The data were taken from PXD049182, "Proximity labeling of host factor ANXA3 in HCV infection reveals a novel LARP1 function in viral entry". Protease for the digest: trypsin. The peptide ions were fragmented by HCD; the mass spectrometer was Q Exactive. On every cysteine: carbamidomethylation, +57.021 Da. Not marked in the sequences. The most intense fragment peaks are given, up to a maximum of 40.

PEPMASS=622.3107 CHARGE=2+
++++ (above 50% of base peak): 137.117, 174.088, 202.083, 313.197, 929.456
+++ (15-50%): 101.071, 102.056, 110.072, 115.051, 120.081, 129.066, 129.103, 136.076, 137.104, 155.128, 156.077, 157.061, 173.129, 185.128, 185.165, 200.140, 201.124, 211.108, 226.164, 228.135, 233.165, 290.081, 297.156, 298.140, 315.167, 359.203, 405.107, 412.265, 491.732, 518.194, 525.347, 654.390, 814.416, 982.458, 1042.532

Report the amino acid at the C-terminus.
Lysine, written K.

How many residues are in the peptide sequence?
It contains 11 residues.

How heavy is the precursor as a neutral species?
1242.607 Da = 2 × (m/z − 1.00728).

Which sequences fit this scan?
NSLDCEIVSAK(+8), 99%

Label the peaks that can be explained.
  155.13 y1
  226.16 y2
  313.20 y3
  412.27 y4
  525.35 y5
  654.39 y6
  814.42 y7
  929.46 y8
  1042.53 y9
  202.08 b2
  315.17 b3
  137.12 y1-H2O
  297.16 b3-H2O
  298.14 b3-NH3
  174.09 a2
  173.13 int SL-CO
  201.12 int SL
  290.08 int CE
  405.11 int DCE
  518.19 int LDCE
  102.06 Imm-E

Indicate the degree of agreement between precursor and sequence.
Since the calculated m/z is 622.3076, the error works out to +5.1 ppm.

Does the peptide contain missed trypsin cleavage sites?
Zero.